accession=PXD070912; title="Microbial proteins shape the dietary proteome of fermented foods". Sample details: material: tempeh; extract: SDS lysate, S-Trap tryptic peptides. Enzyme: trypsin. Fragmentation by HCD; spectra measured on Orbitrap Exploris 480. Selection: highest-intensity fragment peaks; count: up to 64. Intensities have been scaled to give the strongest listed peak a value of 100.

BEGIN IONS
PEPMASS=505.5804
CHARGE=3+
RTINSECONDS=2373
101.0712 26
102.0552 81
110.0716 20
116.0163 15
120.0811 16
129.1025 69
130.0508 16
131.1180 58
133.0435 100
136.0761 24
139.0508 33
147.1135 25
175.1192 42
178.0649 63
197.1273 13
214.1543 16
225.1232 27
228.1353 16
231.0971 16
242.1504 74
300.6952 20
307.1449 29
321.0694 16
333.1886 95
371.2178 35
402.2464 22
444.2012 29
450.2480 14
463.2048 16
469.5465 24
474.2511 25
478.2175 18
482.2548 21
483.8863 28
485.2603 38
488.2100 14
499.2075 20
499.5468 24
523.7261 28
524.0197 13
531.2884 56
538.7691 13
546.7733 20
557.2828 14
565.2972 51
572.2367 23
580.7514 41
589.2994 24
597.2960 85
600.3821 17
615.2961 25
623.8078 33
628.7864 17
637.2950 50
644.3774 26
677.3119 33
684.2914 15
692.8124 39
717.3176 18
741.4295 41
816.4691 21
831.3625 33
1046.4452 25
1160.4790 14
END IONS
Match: unassigned
Measured neutral mass: 1513.719 Da